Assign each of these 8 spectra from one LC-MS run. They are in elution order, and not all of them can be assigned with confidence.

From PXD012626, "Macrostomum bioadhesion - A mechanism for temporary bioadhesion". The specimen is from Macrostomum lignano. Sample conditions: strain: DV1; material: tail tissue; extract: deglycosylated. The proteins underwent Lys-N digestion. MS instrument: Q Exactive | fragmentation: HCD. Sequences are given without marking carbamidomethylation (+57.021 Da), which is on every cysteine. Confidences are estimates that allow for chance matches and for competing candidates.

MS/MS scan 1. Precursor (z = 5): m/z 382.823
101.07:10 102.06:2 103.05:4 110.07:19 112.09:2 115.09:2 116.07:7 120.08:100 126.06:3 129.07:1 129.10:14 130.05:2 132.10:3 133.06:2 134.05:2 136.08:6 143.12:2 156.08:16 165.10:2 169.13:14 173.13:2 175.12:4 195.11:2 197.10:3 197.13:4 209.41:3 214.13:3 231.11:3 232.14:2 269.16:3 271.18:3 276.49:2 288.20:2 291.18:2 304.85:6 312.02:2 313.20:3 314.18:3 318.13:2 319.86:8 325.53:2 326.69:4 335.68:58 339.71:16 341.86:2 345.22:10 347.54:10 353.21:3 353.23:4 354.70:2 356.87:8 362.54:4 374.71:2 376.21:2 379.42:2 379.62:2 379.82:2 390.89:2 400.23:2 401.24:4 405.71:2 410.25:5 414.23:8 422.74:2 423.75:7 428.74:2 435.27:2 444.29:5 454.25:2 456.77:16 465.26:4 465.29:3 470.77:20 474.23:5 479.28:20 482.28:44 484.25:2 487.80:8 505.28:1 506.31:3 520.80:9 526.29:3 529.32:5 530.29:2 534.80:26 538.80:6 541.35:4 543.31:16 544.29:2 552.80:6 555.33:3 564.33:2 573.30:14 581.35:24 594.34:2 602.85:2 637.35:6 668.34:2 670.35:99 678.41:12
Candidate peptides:
1. KTRSSRAGLQFPVGRIH - very strong
Formula: C83H140N30O22
Labelled peaks:
y1	156.08
y2	269.16
y4	482.28
y5	581.35
y5++	291.18
y6	678.41
y6++	339.71
b8++	422.74
b9++	479.28
b9+++	319.86
b10++	543.31
b10+++	362.54
y4-NH3	465.26
y5-NH3	564.33
b8-NH3++	414.23
b9-NH3++	470.77
b10-NH3++	534.80
parent-NH3^5	379.42
internal-AG	129.07
internal-PV-CO	169.13
internal-PV	197.13
internal-GR	214.13
internal-VGR	313.20
internal-PVGR	410.25
Q immonium	101.07
H immonium	110.07
R-NH3 immonium	112.09
F immonium	120.08
parent-NH3^5 M+1	379.62
parent-NH3^5 M+2	379.82

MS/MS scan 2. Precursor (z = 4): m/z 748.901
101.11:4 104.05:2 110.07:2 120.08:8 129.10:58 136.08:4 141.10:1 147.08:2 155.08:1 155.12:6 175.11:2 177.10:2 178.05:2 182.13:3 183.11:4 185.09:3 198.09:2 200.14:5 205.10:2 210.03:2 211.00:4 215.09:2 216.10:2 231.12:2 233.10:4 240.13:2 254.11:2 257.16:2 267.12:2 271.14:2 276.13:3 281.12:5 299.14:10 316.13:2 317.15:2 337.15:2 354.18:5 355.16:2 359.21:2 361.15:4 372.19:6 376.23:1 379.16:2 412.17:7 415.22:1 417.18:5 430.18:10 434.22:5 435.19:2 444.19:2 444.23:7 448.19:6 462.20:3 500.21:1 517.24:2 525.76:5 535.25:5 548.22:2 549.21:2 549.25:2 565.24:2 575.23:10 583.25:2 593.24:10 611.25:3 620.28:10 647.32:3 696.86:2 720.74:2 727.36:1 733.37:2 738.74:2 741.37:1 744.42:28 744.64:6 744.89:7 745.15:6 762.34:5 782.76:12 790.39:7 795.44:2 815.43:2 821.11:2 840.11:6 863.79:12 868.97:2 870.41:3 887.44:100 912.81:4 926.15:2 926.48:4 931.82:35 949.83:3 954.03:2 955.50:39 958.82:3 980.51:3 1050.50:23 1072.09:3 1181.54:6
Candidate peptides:
1. KAGFAGDDAPRAVFPSIVGRPRHQGVMVG - very strong
Formula: C132H210N42O36S
Labelled peaks:
y2	175.11
y7	727.36
y9	980.51
y15++	795.44
y16++	868.97
y18++	954.03
y20+++	720.74
y21+++	744.42
y22+++	782.76
y23+++	821.11
y24+++	840.11
y25+++	863.79
y26+++	912.81
y27+++	931.82
y28+++	955.50
b2	200.14
b3	257.16
b7	647.32
b8	762.34
y20-NH3++	1072.09
b2-H2O	182.13
b2-NH3	183.11
b3-NH3	240.13
b11-NH3++	535.25
a1	101.11
parent-NH3++++	744.64
internal-AGF	276.13
M immonium	104.05
H immonium	110.07
F immonium	120.08
parent-NH3++++ M+1	744.89
parent-NH3++++ M+2	745.15

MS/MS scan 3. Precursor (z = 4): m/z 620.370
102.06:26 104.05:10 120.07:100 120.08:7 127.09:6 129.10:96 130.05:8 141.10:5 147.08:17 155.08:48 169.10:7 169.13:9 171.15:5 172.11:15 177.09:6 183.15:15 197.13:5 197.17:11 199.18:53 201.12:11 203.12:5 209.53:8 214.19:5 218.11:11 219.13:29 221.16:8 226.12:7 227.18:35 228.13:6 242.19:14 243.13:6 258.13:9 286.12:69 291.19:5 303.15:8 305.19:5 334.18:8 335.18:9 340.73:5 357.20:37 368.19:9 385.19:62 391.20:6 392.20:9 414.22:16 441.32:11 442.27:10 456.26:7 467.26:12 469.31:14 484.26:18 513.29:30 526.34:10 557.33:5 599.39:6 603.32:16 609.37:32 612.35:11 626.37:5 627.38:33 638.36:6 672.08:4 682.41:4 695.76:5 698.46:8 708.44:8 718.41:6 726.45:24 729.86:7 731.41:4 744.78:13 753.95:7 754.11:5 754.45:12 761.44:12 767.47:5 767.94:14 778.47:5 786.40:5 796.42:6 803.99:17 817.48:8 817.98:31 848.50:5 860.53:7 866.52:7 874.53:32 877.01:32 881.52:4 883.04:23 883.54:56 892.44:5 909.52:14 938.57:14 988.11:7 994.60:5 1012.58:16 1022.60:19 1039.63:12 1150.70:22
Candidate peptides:
1. KIGGIGTVPVGRVETGILKPGMVVT - very strong
Formula: C111H196N30O31S
Labelled peaks:
y1	120.07
y2	219.13
y6	603.32
y7	731.41
y17++	877.01
b2	242.19
b5	469.31
b6	526.34
b7	627.38
b8	726.45
b14++	682.41
b16++	761.44
b17++	817.98
b18++	874.53
b19++	938.57
b23+++	754.11
y1-H2O	102.06
y2-H2O	201.12
b3-H2O++	141.10
b7-H2O	609.37
b7-H2O++	305.19
b8-H2O	708.44
a2	214.19
a5	441.32
a7	599.39
a8	698.46
internal-IGG	228.13
internal-PGM	286.12
internal-PGMV	385.19
internal-KPGM	414.22
internal-PGMVV	484.26
internal-PVGRVE	638.36
M immonium	104.05
b23+++ M+1	754.45

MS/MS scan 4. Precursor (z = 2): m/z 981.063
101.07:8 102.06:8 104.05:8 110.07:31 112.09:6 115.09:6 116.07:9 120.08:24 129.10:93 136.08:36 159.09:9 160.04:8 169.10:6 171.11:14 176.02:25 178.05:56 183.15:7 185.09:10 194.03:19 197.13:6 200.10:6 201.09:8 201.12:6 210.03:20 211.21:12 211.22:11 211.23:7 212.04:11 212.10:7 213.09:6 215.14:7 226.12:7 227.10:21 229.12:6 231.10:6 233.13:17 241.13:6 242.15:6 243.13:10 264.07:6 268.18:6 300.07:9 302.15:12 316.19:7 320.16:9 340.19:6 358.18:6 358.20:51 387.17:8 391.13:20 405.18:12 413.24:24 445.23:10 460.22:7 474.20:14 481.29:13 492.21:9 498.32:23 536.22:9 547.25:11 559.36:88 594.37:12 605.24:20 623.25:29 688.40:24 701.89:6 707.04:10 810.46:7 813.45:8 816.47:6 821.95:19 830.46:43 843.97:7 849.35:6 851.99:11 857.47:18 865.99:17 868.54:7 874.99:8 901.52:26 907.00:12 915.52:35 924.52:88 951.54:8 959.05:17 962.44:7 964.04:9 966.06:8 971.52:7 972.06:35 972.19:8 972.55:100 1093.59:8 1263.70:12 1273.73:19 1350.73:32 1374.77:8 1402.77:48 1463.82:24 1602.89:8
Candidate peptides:
1. GGVKRISGLIYEETRAVL - very strong
Formula: C87H149N25O26
Labelled peaks:
y5	559.36
y6	688.40
y9	1093.59
y11	1263.70
y12	1350.73
y13	1463.82
y14++	810.46
b5	498.32
b9	868.54
b12	1273.73
b13	1402.77
b13++	701.89
b15++	830.46
b16++	865.99
b17++	915.52
y14-NH3	1602.89
b5-NH3	481.29
b6-NH3	594.37
b15-NH3++	821.95
b16-NH3++	857.47
b17-NH3++	907.00
parent-H2O++	972.06
parent-NH3++	972.55
E immonium	102.06
R-NH3 immonium	112.09
Y immonium	136.08

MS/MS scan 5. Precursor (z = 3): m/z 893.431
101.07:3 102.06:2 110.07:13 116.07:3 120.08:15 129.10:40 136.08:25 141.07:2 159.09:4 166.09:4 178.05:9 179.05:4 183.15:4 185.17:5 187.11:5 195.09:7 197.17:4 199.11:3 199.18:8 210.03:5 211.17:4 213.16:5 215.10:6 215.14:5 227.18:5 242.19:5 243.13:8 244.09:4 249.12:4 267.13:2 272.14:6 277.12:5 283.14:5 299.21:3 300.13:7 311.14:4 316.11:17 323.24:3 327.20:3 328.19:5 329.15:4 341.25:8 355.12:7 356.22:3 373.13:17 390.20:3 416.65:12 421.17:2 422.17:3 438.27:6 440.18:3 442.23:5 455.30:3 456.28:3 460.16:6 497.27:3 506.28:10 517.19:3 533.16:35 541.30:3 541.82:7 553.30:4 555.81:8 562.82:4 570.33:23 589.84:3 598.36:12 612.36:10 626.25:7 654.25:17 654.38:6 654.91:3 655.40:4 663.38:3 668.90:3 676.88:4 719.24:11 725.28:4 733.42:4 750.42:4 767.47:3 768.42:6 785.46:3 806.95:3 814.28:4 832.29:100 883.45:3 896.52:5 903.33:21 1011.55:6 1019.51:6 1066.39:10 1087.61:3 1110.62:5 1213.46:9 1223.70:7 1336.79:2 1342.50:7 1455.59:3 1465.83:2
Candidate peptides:
1. KLVNDPTKDVLIEFYAP(ox)WCGHC - strong
Formula: C121H180N30O35S2
Labelled peaks:
y1	179.05
y2	316.11
y3	373.13
y4	533.16
y5	719.24
y6	832.29
y6++	416.65
y7	903.33
y8	1066.39
y9	1213.46
y10	1342.50
y11	1455.59
b2	242.19
b3	341.25
b4	455.30
b5	570.33
b7	768.42
b8	896.52
b9	1011.55
b9++	506.28
b10	1110.62
b10++	555.81
b11	1223.70
b11++	612.36
b12	1336.79
b12++	668.90
b13	1465.83
b13++	733.42
b14++	806.95
y3-H2O	355.12
b3-H2O	323.24
b4-NH3	438.27
b5-NH3	553.30
b7-H2O	750.42
b9-H2O++	497.27
internal-LV-CO	185.17
internal-DV-CO	187.11
internal-GH	195.09
internal-PT	199.11
internal-LI-CO	199.18
internal-LV	213.16
internal-DV	215.10
internal-IE-CO	215.14
internal-LI	227.18
internal-IE	243.13
internal-EF-CO	249.12
internal-P(ox)W-CO	272.14
internal-EF	277.12
internal-FY-CO	283.14
internal-P(ox)W	300.13
internal-FY	311.14
internal-LVN	327.20
internal-DVL	328.19
internal-VND	329.15
internal-LIE	356.22
internal-IEF	390.20
internal-EFY-H2O	422.17
internal-EFY	440.18
internal-LVND	442.23
internal-KDVL	456.28
internal-P(ox)WC	460.16
internal-P(ox)WCG	517.19
internal-PTKDV	541.30
internal-P(ox)WCGH	654.25
internal-PTKDVL	654.38
E immonium	102.06
H immonium	110.07
F immonium	120.08
Y immonium	136.08
W immonium	159.09

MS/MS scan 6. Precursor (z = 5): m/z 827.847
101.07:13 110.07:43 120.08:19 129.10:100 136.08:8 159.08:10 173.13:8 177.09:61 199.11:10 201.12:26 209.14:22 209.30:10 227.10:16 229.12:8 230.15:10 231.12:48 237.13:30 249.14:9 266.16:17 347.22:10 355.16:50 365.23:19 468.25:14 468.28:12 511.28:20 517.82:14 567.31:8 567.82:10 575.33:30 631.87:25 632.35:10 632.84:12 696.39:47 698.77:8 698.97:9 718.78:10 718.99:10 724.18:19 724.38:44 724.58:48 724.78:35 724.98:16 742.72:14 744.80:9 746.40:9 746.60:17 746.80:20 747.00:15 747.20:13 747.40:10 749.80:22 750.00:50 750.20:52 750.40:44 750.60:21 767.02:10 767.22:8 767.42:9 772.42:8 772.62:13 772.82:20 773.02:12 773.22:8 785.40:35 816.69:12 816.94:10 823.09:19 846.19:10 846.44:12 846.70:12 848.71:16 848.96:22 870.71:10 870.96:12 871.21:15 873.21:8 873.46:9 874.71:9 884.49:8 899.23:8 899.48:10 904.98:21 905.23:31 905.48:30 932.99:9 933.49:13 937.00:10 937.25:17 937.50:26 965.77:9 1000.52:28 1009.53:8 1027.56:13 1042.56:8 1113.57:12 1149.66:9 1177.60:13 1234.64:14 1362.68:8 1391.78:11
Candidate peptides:
1. KHVPRAVFVDLEPTVVDEVRTGTYRQLFHPEQLVTG as its M+2 isotope - strong
Formula: C187H294N52O54
Labelled peaks:
y2	177.09
y15++	873.46
b2	266.16
b3	365.23
b8++	468.28
b9++	517.82
b10	1149.66
b10++	575.33
b11++	631.87
b12	1391.78
b12++	696.39
y2-H2O	159.08
y18-H2O++	1042.56
b2-NH3	249.14
b3-H2O	347.22
internal-PEQ	355.16
internal-PEQL	468.25
internal-PEQLV	567.31
Q immonium	101.07
H immonium	110.07
F immonium	120.08
Y immonium	136.08

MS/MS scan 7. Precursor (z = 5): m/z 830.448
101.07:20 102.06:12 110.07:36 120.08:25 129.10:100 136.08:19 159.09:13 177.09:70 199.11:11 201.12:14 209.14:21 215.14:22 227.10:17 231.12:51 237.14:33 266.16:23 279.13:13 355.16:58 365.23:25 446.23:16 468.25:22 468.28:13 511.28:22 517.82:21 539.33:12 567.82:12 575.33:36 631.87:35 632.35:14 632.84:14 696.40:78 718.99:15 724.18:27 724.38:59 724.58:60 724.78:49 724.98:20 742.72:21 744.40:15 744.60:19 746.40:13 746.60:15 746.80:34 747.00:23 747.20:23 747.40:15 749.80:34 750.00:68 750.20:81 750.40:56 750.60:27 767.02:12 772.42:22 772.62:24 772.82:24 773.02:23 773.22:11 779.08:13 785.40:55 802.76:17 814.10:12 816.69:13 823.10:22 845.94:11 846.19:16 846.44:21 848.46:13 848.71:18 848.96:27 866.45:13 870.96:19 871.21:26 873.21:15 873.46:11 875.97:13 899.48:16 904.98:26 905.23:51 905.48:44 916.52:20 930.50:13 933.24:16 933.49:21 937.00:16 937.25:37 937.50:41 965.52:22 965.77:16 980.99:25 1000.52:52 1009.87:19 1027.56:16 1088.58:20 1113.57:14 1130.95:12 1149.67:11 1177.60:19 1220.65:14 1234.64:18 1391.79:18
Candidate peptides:
1. KHVPRAVFVDLEPTVVDEVRTGTYRQLFHPEQLITG as its M+1 isotope - weak
2. KHVPRAVFVDLEPTVVDEVRTGTYRQ(deam)LFHPEQLITG - very weak
3. KHVPRAVFVDLEPTVVDEVRTGTYRQLFHPEQ(deam)LITG - very weak
Labelled peaks (first sequence):
y2	177.09
b2	266.16
b3	365.23
b8++	468.28
b9++	517.82
b10++	575.33
b11++	631.87
b12	1391.79
b12++	696.40
b29+++	1130.95
y11-H2O++	632.84
y17-NH3++	1000.52
Q immonium	101.07
E immonium	102.06
H immonium	110.07
F immonium	120.08
Y immonium	136.08

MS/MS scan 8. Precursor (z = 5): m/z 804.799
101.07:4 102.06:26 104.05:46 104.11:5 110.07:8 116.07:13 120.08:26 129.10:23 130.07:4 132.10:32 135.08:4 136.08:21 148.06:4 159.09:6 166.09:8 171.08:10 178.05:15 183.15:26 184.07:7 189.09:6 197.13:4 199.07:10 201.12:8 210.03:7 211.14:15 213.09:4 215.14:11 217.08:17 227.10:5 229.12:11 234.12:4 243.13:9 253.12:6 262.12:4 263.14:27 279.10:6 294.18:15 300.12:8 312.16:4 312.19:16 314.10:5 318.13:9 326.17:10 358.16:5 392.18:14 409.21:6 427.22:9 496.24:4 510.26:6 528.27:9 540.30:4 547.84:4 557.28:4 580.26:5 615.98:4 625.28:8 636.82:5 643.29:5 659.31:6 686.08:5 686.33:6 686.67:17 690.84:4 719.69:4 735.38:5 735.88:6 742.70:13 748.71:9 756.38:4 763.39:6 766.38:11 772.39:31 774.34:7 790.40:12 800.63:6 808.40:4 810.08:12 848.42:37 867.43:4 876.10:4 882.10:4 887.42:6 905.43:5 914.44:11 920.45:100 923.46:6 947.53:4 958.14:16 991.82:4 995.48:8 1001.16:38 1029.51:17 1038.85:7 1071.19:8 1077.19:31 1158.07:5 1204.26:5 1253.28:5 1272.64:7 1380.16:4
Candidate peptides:
1. KLQEEERERRDNYVPDVSALDTDLEIDPITSEML as its M+1 isotope - very strong
Formula: C170H276N46O64S | Organism: Macrostomum lignano
Labelled peaks:
y1	132.10
y2	263.14
y3	392.18
y5	580.26
y7	790.40
y8	905.43
b11++	735.38
b14++	923.46
b14+++	615.98
b16++	1029.51
b16+++	686.67
b17+++	719.69
b18+++	748.71
b19++	1158.07
b19+++	772.39
b20+++	810.08
b21+++	848.42
b22+++	882.10
b23++	1380.16
b23+++	920.45
b24+++	958.14
b25+++	1001.16
b26+++	1038.85
b27+++	1077.19
y8-H2O	887.42
internal-TS-H2O	171.08
internal-PI-CO	183.15
internal-TS	189.09
internal-VP	197.13
internal-DT-H2O	199.07
internal-LD-CO	201.12
internal-PI	211.14
internal-PD	213.09
internal-IT	215.14
internal-DT	217.08
internal-LD	229.12
internal-LE	243.13
internal-PIT-H2O	294.18
internal-TSE-H2O	300.12
internal-VPD	312.16
internal-PIT	312.19
internal-TSE	318.13
internal-IDP	326.17
internal-DLE	358.16
internal-DPIT	427.22
internal-PITSE	528.27
internal-ERRD	557.28
internal-PITSEM	659.31
Q immonium	101.07
E immonium	102.06
M immonium	104.05
Y immonium	136.08
b11++ M+1	735.88